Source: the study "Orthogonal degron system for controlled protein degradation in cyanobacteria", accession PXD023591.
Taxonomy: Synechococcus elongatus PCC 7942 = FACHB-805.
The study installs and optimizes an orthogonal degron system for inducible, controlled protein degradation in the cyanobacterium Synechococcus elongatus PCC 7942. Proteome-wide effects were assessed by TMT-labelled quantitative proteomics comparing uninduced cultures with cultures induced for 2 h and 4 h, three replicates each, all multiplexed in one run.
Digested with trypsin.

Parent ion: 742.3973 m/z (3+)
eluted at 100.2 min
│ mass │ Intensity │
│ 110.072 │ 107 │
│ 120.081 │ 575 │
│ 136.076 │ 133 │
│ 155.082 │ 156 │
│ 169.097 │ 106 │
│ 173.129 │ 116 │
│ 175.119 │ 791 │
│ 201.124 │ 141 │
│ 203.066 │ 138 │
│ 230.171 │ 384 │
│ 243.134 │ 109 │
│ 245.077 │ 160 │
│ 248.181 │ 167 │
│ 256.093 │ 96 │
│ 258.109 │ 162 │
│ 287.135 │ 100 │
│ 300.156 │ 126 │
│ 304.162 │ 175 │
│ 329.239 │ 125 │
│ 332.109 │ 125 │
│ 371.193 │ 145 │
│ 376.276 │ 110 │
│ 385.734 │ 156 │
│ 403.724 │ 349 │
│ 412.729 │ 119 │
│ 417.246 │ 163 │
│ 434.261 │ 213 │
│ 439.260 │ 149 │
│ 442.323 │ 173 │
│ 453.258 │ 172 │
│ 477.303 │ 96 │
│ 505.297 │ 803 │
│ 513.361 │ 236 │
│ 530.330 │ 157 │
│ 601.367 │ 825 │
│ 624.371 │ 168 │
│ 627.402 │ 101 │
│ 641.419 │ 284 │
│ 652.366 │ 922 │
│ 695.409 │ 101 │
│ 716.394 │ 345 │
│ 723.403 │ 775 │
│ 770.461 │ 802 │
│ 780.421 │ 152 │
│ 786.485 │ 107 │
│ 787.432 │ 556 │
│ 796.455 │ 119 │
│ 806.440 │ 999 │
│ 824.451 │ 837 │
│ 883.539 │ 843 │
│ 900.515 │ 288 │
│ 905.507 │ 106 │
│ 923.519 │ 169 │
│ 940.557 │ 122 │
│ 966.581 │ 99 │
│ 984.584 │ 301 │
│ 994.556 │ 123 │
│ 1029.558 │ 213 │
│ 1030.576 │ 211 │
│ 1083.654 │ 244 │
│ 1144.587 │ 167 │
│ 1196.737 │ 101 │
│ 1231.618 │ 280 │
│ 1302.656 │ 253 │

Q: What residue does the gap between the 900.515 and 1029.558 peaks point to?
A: The observed gap, 129.043, agrees with the residue mass of glutamate (E), 129.043.

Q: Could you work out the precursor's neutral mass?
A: Take the m/z, subtract 1.00728, multiply what remains by 3, and you get 2224.170 Da.

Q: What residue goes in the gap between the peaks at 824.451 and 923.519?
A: Gap 99.068: valine (V), residue mass 99.068.

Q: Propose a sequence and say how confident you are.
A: (+229.16)-GFAFATVASDELADALIER 99%

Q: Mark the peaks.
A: 175.119 is y1; 304.162 is y2; 417.246 is y3; 530.330 is y4; 601.367 is y5; 716.394 is y6; 787.432 is y7; 900.515 is y8; 1029.558 is y9; 1144.587 is y10; 1231.618 is y11; 1302.656 is y12; 434.261 is b2; 505.297 is b3; 652.366 is b4; 723.403 is b5; 824.451 is b6; 923.519 is b7; 994.556 is b8; 287.135 is y2-NH3; 806.440 is b6-H2O; 905.507 is b7-H2O; 477.303 is a3; 624.371 is a4; 695.409 is a5; 796.455 is a6; 173.129 is int. TV-CO; 201.124 is int. TV; 203.066 is int. SD; 243.134 is int. EL; 245.077 is int. DE; 258.109 is int. ADA; 300.156 is int. LAD; 332.109 is int. SDE; 371.193 is int. LADA; 120.081 is Imm-F; 230.171 is intact tag
Likely also present: (+229.16)-VLAQEIM(+15.99)IVTPAISNLIR, 3+, precursor 742.78. Ions: 442.323 is b2; 513.361 is b3; 641.419 is b4; 770.461 is b5; 786.485 is y7; 883.539 is b6; 984.584 is y9; 1030.576 is b7; 1083.654 is y10; 1196.737 is y11